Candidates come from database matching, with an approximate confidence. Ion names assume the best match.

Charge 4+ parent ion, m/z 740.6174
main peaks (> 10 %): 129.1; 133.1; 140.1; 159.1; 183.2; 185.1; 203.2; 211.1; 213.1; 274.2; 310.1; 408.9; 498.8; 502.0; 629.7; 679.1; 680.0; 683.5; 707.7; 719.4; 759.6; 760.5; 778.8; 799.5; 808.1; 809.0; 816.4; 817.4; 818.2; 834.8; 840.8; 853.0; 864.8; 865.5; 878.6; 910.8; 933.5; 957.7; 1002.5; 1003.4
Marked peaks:
y(7): 816.4
y(7)(2+): 408.9
y(22)(3+): 840.8
y(7) M+1: 817.4
b(7): 683.5
Imm-W: 159.1
y(24)(3+): 910.8
y(6): 719.4
y(8): 1002.5
y(2): 274.2
y(8)(2+): 502.0
b(2)-H2O: 213.1
y(20)(3+): 778.8
y(8) M+1: 1003.4
y(11)(2+): 680.0
b(3)-H2O: 310.1
a(2): 203.2
y(7)-NH3: 799.5
b(16)(2+): 865.5
What it could be:
#1 ETPIGQGKDGQDVYLKDIWPSNDEVR (prob. 99%)
Mods: none | Chemical formula: C129H199N35O45 | Calculated monoisotopic mass: 2958.4359 Da | Precursor error: +1.5 ppm | Backbone bonds with an ion: 10 of 25 | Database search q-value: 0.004 | Observed mass: 2958.440 Da

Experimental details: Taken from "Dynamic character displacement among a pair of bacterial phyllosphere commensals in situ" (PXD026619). The study's record names Rhizobium sp. Leaf68 and Sphingomonas sp. Leaf257. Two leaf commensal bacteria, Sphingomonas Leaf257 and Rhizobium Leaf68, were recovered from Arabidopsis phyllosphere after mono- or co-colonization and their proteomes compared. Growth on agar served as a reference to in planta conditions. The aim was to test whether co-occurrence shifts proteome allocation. Cleaved with trypsin. Spectra were acquired by HCD fragmentation; the instrument was Orbitrap Fusion. MS2 resolution: low (0.5 m/z tolerance).